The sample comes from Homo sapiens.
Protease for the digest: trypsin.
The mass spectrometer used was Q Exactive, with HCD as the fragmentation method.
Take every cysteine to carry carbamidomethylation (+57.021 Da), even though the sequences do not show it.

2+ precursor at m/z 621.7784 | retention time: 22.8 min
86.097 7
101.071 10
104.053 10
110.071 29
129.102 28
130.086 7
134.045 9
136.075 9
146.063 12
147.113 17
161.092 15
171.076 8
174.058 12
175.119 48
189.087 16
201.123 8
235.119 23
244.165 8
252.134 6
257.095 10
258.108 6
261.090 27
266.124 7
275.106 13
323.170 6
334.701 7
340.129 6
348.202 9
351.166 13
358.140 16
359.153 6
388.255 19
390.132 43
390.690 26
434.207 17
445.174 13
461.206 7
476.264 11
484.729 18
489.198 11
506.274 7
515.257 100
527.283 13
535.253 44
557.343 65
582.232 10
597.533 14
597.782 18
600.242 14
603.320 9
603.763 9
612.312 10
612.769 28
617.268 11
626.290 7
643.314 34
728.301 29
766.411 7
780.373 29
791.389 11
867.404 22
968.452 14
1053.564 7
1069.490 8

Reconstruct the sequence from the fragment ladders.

Charge 2+ and m/z 621.7784 put the neutral mass of the precursor at 1241.542 Da.

y ladder, read from the C-terminal end, beginning with water plus a proton (19.018):
y1 175.119: +156.101 = R
y? 515.257: +340.138 = a gap that this step does not resolve
y? 643.314: +128.057 = Q
y? 780.373: +137.059 = H
y? 867.404: +87.031 = S
y? 968.452: +101.048 = T
y? 1069.490: +101.038 = T
From the end of the y ladder to the whole peptide (MH+): 173.06 = M with the terminal +42.01

Starting from a proton (1.007), the b series reads from the N-terminus:
b1 174.058: +173.051 = M with the terminal +42.01
b2 275.106: +101.048 = T
b? 600.242: +325.136 = a gap that this step does not resolve
b? 728.301: +128.059 = Q

Result: [+42.0106]-MTTSHQ(340.138 Da)R, incomplete where a mass is shown.

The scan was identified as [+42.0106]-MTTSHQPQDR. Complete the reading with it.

PQD accounts for the 340.138 gap (calc. 340.138).
Total: 1241.546 Da calculated, 1241.542 Da from the precursor.

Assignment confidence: 0.99
Labelled peaks: 175.119 [y1] | 515.257 [y4] | 643.314 [y5] | 780.373 [y6] | 390.690 [y6(2+)] | 867.404 [y7] | 434.207 [y7(2+)] | 968.452 [y8] | 484.729 [y8(2+)] | 1069.490 [y9] | 535.253 [y9(2+)] | 174.058 [b1] | 275.106 [b2] | 600.242 [b5] | 728.301 [b6] | 626.290 [y5-NH3] | 257.095 [b2-H2O] | 358.140 [b3-H2O] | 445.174 [b4-H2O] | 582.232 [b5-H2O] | 146.063 [a1] | 612.769 [precursor-H2O(2+)] | 161.092 [internal-TS-CO] | 171.076 [internal-TS-H2O] | 189.087 [internal-TS] | 266.124 [internal-HQ] | 101.071 [Q immonium] | 104.053 [M immonium] | 110.071 [H immonium]